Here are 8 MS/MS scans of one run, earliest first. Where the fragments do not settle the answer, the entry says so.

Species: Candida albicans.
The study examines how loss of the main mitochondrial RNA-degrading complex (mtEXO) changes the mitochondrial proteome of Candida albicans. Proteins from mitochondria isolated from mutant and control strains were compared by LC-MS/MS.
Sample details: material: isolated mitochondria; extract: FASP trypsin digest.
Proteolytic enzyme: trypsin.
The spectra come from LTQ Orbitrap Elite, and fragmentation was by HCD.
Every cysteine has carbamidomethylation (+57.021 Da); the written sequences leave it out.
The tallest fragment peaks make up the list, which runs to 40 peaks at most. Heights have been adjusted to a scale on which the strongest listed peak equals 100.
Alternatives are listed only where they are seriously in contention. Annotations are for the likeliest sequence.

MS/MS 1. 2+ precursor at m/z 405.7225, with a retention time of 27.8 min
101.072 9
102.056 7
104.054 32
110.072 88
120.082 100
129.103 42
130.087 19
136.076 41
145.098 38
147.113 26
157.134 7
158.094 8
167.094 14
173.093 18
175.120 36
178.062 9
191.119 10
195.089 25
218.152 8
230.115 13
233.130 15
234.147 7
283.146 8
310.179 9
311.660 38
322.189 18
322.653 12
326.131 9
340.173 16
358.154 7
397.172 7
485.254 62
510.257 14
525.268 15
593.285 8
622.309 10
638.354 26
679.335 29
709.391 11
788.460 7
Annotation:
* 147.113 = y1+ +K
* 218.152 = y2+ +A
* 593.285 = b5+
* 129.103 = y1-H2O+
* 130.087 = y1-NH3+
* 102.056 = Imm-E
* 136.076 = Imm-Y
Peptide: KYEATAK [50%] / other [50%]

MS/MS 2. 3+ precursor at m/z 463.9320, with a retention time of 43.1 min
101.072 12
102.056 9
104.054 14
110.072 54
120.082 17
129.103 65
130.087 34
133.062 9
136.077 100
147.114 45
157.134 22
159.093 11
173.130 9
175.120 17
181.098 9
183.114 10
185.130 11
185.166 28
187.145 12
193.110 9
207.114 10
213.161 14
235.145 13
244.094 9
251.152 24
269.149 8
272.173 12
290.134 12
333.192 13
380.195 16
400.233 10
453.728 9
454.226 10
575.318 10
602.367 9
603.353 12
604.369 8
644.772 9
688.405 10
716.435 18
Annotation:
* 147.114 = y1+ +K
* 604.369 = y5+
* 129.103 = y1-H2O+
* 130.087 = y1-NH3+
* 102.056 = Imm-E
* 110.072 = Imm-H
* 136.077 = Imm-Y
Peptide: TTLHYAVSELKK [60%] / other [40%]

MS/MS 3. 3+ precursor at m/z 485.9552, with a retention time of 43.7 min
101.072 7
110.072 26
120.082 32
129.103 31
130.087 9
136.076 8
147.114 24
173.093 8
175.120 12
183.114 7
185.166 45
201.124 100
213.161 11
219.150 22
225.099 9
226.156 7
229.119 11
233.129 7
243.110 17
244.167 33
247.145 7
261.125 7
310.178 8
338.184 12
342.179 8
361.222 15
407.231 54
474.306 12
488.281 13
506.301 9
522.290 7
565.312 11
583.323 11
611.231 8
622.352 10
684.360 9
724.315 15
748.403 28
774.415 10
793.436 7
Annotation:
* 147.114 = y1+ +K
* 244.167 = y2+ +P
* 793.436 = y7+
* 522.290 = y9++ +HI
* 622.352 = y11++ +IS
* 213.161 = b2+ +LV
* 129.103 = y1-H2O+
* 130.087 = y1-NH3+
* 226.156 = y2-H2O+
* 185.166 = a2+
* 338.184 = internal ISH
* 342.179 = internal QVN
* 101.072 = Imm-Q
* 110.072 = Imm-H
Peptide: LVISHIQVNHAPK [90%]
PTMs: none
Bonds covered: 5 of 12

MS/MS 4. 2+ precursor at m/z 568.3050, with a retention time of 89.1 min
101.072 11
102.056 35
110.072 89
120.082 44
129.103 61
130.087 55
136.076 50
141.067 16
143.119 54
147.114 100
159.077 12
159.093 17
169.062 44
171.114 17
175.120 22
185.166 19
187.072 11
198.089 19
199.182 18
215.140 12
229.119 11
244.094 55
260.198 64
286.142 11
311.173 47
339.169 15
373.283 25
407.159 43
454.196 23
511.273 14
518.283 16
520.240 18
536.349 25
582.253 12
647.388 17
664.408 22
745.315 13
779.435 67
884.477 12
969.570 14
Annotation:
* 147.114 = y1+ +K
* 260.198 = y2+ +L
* 373.283 = y3+ +L
* 536.349 = y4+ +Y
* 664.408 = y5+ +Q
* 779.435 = y6+ +D
* 187.072 = b2+ +EG
* 244.094 = b3+ +G
* 129.103 = y1-H2O+
* 130.087 = y1-NH3+
* 169.062 = b2-H2O+
* 339.169 = b4-H2O+
* 454.196 = b5-H2O+
* 582.253 = b6-H2O+
* 745.315 = b7-H2O+
* 102.056 = a1+
* 159.077 = a2+
* 143.119 = internal GL-CO
* 171.114 = internal GL
* 229.119 = internal LD
* 286.142 = internal GLD
* 407.159 = internal DQY
* 520.240 = internal LDQY
* 101.072 = Imm-Q
* 136.076 = Imm-Y
Peptide: EGGLDQYLLK [99%]
PTMs: none
Bonds covered: 8 of 9

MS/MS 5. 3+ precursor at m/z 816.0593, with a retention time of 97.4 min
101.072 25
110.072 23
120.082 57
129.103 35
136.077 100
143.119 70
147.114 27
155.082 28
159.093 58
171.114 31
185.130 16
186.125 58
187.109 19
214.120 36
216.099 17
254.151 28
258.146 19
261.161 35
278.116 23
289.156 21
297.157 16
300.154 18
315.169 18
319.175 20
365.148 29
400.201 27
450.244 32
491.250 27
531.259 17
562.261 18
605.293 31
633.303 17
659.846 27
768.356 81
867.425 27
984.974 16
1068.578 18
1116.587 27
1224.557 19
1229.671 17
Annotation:
* 147.114 = y1+ +K
* 491.250 = y4+ +SQE
* 605.293 = y5+ +N
* 768.356 = y6+ +Y
* 867.425 = y7+ +V
* 1224.557 = y10+ +NDQ
* 984.974 = y17++
* 171.114 = b2+ +GI
* 258.146 = b3+ +S
* 315.169 = b4+ +G
* 129.103 = y1-H2O+
* 297.157 = b4-H2O+
* 143.119 = a2+
* 254.151 = internal PGV
* 365.148 = internal YNS
* 531.259 = internal PGVYN
* 101.072 = Imm-Q
* 136.077 = Imm-Y
Peptide: GISGYPGVYNLTNDQVYNSQEK [90%]
PTMs: none
Bonds covered: 10 of 21

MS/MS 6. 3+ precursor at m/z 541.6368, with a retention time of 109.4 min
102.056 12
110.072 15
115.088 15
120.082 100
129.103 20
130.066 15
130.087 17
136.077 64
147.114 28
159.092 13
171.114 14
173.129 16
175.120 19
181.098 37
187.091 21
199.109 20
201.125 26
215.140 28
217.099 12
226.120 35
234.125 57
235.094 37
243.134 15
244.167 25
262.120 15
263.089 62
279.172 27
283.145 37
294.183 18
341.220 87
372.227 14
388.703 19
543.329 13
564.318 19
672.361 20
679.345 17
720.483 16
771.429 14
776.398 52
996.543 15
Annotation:
* 147.114 = y1+ +K
* 720.483 = y6+
* 262.120 = b2+ +NF
* 129.103 = y1-H2O+
* 130.087 = y1-NH3+
* 234.125 = a2+
* 102.056 = Imm-E
* 110.072 = Imm-H
* 120.082 = Imm-F
Peptide: NFIEDGINPHLIIK [60%] / other [40%]

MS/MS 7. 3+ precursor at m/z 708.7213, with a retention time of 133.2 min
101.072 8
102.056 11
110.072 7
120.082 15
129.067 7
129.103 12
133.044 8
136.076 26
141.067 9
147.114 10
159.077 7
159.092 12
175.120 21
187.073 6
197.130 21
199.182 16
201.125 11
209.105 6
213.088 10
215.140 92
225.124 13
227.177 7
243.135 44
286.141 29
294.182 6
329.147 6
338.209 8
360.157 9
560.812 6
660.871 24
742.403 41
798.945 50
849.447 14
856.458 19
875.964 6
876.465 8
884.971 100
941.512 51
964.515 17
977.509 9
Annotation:
* 175.120 = y1+ +R
* 964.515 = y8+
* 560.812 = y9++ +R
* 660.871 = y11++ +SI
* 742.403 = y12++ +Y
* 798.945 = y13++ +L
* 856.458 = y14++ +D
* 884.971 = y15++ +G
* 941.512 = y16++ +I
* 243.135 = b2+ +EL
* 849.447 = y7-H2O+
* 875.964 = y15-H2O++
* 225.124 = b2-H2O+
* 338.209 = b3-H2O+
* 102.056 = a1+
* 215.140 = a2+
* 199.182 = internal LI-CO
* 201.125 = internal SI
* 227.177 = internal LI
* 286.141 = internal IGD
* 136.076 = Imm-Y
* 876.465 = y15-H2O++ isotope
Peptide: ELIGDLYSIRPELSYSLR [99%]
PTMs: none
Bonds covered: 9 of 17

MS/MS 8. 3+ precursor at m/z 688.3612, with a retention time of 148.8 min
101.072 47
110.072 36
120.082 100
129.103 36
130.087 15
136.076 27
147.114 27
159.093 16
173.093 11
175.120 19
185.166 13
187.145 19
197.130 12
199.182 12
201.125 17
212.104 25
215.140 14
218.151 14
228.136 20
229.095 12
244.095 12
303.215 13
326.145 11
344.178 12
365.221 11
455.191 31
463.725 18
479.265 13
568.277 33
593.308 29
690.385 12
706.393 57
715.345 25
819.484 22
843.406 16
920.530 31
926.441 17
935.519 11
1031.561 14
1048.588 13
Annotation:
* 147.114 = y1+ +K
* 218.151 = y2+ +A
* 365.221 = y3+ +F
* 479.265 = y4+ +N
* 593.308 = y5+ +N
* 706.393 = y6+ +L
* 819.484 = y7+ +I
* 920.530 = y8+ +T
* 1048.588 = y9+ +Q
* 326.145 = b3+ +TSH
* 455.191 = b4+ +E
* 568.277 = b5+ +L
* 715.345 = b6+ +F
* 843.406 = b7+ +Q
* 129.103 = y1-H2O+
* 130.087 = y1-NH3+
* 201.125 = y2-NH3+
* 1031.561 = y9-NH3+
* 926.441 = b8-H2O+
* 463.725 = b8-H2O++
* 173.093 = internal TA
* 187.145 = internal TI-CO
* 197.130 = internal TI-H2O
* 215.140 = internal TI
* 228.136 = internal LN
* 229.095 = internal NN
* 101.072 = Imm-Q
* 110.072 = Imm-H
* 120.082 = Imm-F
Peptide: TSHELFQTAQTILNNFAK [99%]
PTMs: none
Bonds covered: 14 of 17